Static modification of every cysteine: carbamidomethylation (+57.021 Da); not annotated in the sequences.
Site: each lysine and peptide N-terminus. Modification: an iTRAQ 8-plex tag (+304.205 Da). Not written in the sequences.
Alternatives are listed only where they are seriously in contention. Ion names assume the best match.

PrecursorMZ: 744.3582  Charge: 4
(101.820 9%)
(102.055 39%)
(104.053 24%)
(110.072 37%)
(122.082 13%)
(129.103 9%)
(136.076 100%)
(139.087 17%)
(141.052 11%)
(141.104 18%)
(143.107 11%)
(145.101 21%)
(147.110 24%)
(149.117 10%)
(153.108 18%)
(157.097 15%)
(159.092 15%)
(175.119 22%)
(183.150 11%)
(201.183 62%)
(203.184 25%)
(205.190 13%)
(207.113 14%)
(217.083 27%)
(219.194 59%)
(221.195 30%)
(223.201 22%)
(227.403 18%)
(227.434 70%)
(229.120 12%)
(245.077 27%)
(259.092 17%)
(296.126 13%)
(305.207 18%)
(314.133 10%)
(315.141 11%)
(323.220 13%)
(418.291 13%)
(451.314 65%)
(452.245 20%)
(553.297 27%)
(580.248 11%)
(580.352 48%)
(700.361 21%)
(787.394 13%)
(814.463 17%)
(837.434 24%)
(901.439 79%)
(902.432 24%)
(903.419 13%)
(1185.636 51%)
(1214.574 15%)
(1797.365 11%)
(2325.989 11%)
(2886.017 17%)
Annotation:
E immonium	102.055
M immonium	104.053
Y immonium	136.076
PSE internal	314.133
y1	451.314
b1	452.245
b2	553.297
y2	580.352
b3	700.361
b4	787.394
y4	814.463
b5-CH4SO	837.434
b5	901.439
b8	1214.574
Proposed peptides:
  M[+15.9949]TFSNPSELDELMSEEAYEK, highly likely
Formula: C114[13C]14H200N28[15N]2O46S2
Precursor mass error: -1.6 ppm
Intensity explained: 37%
Bonds covered: 9 of 19
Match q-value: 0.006

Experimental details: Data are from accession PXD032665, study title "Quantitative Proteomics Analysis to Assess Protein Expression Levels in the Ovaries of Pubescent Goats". In terms of species, the sample is from Capra hircus. enzyme=trypsin. The data come from Q Exactive HF.